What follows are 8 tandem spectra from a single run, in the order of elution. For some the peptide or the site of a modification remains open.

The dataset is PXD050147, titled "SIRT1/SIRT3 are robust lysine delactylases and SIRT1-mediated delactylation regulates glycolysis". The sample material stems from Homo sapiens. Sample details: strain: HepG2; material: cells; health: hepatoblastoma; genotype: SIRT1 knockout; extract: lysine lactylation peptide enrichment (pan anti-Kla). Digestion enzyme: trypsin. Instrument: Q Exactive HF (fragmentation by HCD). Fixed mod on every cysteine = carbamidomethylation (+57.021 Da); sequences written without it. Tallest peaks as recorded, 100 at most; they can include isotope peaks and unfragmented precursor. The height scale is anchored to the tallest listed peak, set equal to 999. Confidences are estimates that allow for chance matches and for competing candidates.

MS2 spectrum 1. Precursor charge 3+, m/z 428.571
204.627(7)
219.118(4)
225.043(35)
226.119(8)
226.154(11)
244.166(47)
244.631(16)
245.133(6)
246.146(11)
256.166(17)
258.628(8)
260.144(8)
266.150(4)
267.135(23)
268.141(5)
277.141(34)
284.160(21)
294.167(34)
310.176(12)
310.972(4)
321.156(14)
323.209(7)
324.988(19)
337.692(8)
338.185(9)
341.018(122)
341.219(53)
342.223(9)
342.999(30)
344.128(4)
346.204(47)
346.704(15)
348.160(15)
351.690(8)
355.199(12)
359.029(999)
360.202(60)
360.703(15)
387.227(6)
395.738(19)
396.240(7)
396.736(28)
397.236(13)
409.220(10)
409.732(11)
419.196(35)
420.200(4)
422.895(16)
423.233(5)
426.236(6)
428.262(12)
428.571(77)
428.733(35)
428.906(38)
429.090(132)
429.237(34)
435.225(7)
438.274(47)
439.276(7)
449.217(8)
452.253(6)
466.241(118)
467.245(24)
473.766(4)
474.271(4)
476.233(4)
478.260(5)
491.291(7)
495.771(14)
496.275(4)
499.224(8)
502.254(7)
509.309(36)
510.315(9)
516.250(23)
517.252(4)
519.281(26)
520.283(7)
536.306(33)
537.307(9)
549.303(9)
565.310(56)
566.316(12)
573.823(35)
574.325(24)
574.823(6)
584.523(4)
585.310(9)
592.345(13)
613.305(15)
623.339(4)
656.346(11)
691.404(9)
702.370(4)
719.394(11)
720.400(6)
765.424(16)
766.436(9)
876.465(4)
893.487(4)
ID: HRPQK(+72.02)VGAYR
Probability: 0.90
Other possibilities: none in contention
Annotation:
  338.19 y2
  409.22 y3
  466.24 y4
  565.31 y5
  765.42 y6
  893.49 y7
  495.77 y8++
  573.82 y9++
  294.17 b2
  519.28 b4
  260.14 b4++
  719.39 b5
  360.20 b5++
  409.73 b6++
  473.77 b8++
  321.16 y2-NH3
  449.22 y4-NH3
  876.47 y7-NH3
  277.14 b2-NH3
  502.25 b4-NH3
  702.37 b5-NH3
  351.69 b5-NH3++
  691.40 a5
  422.90 precursor-NH3+++
  428.57 precursor+++
  426.24 PQK(+72.02) internal
  360.70 b5++ isotope
  423.23 precursor-NH3+++ isotope
  428.91 precursor+++ isotope
  429.24 precursor+++ 2nd isotope
  467.25 y4 isotope
  474.27 b8++ isotope
  496.28 y8++ isotope
  520.28 b4 isotope
  566.32 y5 isotope
  574.33 y9++ isotope
  574.82 y9++ 2nd isotope
  720.40 b5 isotope

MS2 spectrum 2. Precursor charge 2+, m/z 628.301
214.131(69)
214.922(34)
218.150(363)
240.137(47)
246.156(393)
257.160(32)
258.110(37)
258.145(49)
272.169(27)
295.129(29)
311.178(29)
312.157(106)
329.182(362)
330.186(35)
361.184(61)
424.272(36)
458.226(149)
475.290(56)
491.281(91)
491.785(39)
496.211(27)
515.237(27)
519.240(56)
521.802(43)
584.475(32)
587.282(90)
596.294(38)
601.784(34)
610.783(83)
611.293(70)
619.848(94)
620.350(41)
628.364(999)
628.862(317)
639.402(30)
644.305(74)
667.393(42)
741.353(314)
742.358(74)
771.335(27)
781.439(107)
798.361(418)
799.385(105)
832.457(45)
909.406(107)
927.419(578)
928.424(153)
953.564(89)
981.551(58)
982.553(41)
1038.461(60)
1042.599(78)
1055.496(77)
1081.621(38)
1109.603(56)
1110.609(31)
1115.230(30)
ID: K(+72.02)QEGPGPEDAR
Probability: 0.75
Other possibilities: none in contention
Annotation:
  246.16 y2
  361.18 y3
  587.28 y5
  644.31 y6
  741.35 y7
  927.42 y9
  329.18 b2
  458.23 b3
  909.41 y9-H2O
  1038.46 y10-NH3
  519.24 y10-H2O++
  312.16 b2-NH3
  258.11 QE internal
  330.19 b2 isotope
  742.36 y7 isotope
  928.42 y9 isotope

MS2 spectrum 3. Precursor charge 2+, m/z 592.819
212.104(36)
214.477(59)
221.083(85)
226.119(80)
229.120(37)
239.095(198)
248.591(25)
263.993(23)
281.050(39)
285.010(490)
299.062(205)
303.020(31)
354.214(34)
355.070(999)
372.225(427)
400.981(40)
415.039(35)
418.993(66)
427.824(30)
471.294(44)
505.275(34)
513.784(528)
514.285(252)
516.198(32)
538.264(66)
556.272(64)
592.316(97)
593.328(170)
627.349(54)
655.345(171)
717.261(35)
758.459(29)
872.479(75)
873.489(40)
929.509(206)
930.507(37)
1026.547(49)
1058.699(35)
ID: SAPGGGSK(+72.02)VPQK
Probability: 0.40
Other possibilities: none in contention
Annotation:
  372.23 y3
  471.29 y4
  872.48 y8
  929.51 y9
  513.78 y10++
  354.21 y3-H2O
  505.28 y10-NH3++
  212.10 PGG internal
  226.12 APG internal
  556.27 PGGGSK(+72.02) internal
  514.29 y10++ isotope
  873.49 y8 isotope
  930.51 y9 isotope

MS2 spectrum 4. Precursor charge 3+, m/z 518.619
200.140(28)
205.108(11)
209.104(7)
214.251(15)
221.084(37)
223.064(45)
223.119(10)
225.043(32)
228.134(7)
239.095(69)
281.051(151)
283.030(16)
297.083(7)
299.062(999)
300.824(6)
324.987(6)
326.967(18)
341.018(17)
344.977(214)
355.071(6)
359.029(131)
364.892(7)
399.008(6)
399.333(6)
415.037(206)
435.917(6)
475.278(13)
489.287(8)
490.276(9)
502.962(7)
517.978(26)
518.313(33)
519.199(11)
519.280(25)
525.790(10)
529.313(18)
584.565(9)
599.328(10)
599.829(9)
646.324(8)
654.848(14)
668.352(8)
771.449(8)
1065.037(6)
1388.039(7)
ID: NIQFAHANKPK(+72.02)GR with an M+1 precursor
Probability: 0.35
Other possibilities: none in contention
Annotation:
  529.31 y4
  771.45 y6
  490.28 y8++
  525.79 y9++
  599.33 y10++
  228.13 b2
  654.85 y11-NH3++
  200.14 a2
  599.83 y10++ isotope

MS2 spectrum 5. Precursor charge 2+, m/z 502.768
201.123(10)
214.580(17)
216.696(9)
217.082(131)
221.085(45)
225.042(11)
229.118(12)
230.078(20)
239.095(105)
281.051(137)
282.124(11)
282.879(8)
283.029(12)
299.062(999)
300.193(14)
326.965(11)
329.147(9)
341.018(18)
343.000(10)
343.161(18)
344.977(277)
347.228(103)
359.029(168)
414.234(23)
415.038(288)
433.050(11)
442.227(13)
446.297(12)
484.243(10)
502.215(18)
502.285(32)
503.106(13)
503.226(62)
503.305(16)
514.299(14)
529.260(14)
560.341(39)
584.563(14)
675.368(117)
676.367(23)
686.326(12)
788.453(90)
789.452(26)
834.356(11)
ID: SEIDNVK(+72.02)K
Probability: 0.80
Other possibilities: SEIDNVKK(+72.02) 0.05
Annotation (best match):
  347.23 y2
  446.30 y3
  560.34 y4
  675.37 y5
  788.45 y6
  217.08 b2
  676.37 y5 isotope
  789.45 y6 isotope

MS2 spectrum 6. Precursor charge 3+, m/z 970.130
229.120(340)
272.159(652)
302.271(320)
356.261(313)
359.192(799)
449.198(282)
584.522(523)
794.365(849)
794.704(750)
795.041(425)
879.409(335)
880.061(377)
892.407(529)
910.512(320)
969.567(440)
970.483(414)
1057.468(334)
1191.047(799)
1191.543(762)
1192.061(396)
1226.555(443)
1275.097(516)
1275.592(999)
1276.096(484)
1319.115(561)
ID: AK(+72.02)SPAPGLASGDRPPSVSSVHSEGDCNR with an M+1 precursor
Probability: 0.40
Other possibilities: none in contention
Annotation:
  449.20 y3
  892.41 y16++
  1057.47 y20++
  1191.05 y23++
  1226.56 y24++
  1275.10 y25++
  879.41 y26+++
  272.16 b2
  359.19 b3
  1191.54 y23++ isotope
  1275.59 y25++ isotope
  1276.10 y25++ 2nd isotope

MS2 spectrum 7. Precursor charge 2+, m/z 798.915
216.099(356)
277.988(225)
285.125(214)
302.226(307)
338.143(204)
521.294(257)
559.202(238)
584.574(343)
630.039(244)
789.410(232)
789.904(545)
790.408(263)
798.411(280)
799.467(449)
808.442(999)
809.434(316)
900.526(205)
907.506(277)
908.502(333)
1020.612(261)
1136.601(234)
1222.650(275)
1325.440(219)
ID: QSSASDLVSK(+72.02)SSSLK with an M+1 precursor
Probability: 0.40
Other possibilities: none in contention
Annotation:
  521.29 y5
  808.44 y7
  907.51 y8
  1020.61 y9
  1222.65 y11
  216.10 b2
  285.13 b3-H2O
  559.20 b6-NH3
  789.41 precursor-H2O++
  789.90 precursor-NH3++
  798.41 precursor++
  790.41 precursor-NH3++ isotope
  908.50 y8 isotope

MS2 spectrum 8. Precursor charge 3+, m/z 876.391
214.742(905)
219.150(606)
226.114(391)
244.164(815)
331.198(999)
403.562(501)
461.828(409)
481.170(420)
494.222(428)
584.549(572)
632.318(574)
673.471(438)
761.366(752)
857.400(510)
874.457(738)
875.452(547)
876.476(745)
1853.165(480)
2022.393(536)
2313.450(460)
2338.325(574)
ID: SK(+72.02)DHFGLEGDEESTM(+15.99)LEDSVSPK with an M+2 precursor
Probability: 0.40
Other possibilities: none in contention
Annotation:
  244.16 y2
  331.20 y3
  632.32 y6
  761.37 y7
  874.46 y8
  857.40 b7
  875.45 y8 isotope